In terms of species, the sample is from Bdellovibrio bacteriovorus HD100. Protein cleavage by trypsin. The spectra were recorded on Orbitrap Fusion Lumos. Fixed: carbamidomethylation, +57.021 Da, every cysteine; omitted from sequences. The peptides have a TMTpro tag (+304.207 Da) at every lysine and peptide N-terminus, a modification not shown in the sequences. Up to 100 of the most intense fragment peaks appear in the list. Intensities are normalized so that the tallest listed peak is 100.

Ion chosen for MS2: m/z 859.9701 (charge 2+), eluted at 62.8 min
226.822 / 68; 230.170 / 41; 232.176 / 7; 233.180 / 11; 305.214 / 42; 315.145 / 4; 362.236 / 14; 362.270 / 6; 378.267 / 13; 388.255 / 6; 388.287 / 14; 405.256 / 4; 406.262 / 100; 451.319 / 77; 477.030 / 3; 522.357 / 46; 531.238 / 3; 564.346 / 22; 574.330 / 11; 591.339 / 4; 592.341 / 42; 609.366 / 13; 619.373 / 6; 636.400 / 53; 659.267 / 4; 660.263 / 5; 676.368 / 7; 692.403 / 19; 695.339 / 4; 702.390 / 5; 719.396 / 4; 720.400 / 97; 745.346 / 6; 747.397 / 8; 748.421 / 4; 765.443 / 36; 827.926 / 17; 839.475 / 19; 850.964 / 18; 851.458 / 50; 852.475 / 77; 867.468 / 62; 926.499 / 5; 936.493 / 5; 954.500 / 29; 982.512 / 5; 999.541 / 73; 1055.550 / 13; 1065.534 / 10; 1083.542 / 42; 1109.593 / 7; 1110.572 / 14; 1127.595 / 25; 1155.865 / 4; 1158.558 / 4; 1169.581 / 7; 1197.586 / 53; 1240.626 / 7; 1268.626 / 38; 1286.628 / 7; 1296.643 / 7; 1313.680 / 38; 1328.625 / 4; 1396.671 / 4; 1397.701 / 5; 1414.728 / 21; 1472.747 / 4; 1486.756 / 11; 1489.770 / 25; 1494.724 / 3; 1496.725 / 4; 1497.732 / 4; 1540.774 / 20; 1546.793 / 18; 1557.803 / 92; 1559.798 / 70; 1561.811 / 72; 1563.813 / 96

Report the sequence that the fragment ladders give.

The precursor ion at m/z 859.9701 carries charge 2+, so its neutral mass is 1717.926 Da.

The y series goes from the C-terminus, and its starting value is water plus a proton (19.018):
y1 451.319: +432.301 = K(+304.21)
y2 522.357: +71.038 = A
y3 636.400: +114.043 = N
y4 765.443: +129.043 = E
y5 852.475: +87.032 = S
y6 999.541: +147.066 = F
y7 1127.595: +128.054 = Q
y8 1313.680: +186.085 = W
Whole peptide (MH+) minus the last y ion: 405.25 = T with the terminal +304.21

Beginning at a proton (1.007), read the b ions from the N-terminus:
b1 406.262: +405.255 = T with the terminal +304.21
b2 592.341: +186.079 = W
b3 720.400: +128.059 = Q
b4 867.468: +147.068 = F
b5 954.500: +87.032 = S
b6 1083.542: +129.042 = E
b7 1197.586: +114.044 = N
b8 1268.626: +71.040 = A
(MH+ - H2O) less the final b ion: 432.30 = K(+304.21)

The peptide matched here is TWQFSENAK; its mass is calculated as 1717.928 Da.

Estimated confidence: 99%
Ion assignments: 305.214 [intact tag]; 315.145 [int WQ]; 378.267 [a1]; 406.262 [b1]; 451.319 [y1]; 522.357 [y2]; 564.346 [a2]; 574.330 [b2-H2O]; 592.341 [b2]; 619.373 [y3-NH3]; 636.400 [y3]; 692.403 [a3]; 702.390 [b3-H2O]; 720.400 [b3]; 748.421 [y4-NH3]; 765.443 [y4]; 839.475 [a4]; 850.964 [prec-H2O 2+]; 851.458 [prec-NH3 2+]; 852.475 [y5]; 867.468 [b4]; 926.499 [a5]; 936.493 [b5-H2O]; 954.500 [b5]; 982.512 [y6-NH3]; 999.541 [y6]; 1055.550 [a6]; 1065.534 [b6-H2O]; 1083.542 [b6]; 1109.593 [y7-H2O]; 1110.572 [y7-NH3]; 1127.595 [y7]; 1197.586 [b7]; 1240.626 [a8]; 1268.626 [b8]; 1296.643 [y8-NH3]; 1313.680 [y8]